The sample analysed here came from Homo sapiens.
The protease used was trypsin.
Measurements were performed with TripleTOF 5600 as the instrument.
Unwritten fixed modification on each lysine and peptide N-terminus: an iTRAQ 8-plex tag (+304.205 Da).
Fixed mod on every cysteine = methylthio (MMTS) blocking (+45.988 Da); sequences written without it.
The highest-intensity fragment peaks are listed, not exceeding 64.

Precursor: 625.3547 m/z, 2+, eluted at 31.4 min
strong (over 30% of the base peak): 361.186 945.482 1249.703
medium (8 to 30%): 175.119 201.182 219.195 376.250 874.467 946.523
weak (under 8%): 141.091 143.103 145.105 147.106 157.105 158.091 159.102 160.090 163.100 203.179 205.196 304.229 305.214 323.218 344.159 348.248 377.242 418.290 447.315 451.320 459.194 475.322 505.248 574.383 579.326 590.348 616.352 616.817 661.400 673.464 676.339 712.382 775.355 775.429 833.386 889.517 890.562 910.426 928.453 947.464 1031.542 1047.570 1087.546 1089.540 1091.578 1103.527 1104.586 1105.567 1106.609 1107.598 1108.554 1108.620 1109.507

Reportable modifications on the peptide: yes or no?
No reportable modification.

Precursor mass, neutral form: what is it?
Take the m/z, subtract 1.00728, multiply what remains by 2, and you get 1248.695 Da.

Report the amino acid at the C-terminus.
Arginine [R].

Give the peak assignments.
175.119 = y1 +R, 361.186 = y3 +GE, 676.339 = y6 +VTD, 874.467 = y8 +VV, 376.250 = b1 +A, 475.322 = b2 +V, 574.383 = b3 +V, 673.464 = b4 +V, 889.517 = b6 +TD, 158.091 = y1-NH3, 344.159 = y3-NH3, 459.194 = y4-NH3, 447.315 = a2, 616.352 = prec-H2O(2+), 1249.703 = prec, 305.214 = whole tag

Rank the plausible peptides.
AVVVTDGER
Match confidence: 98%

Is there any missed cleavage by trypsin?
None.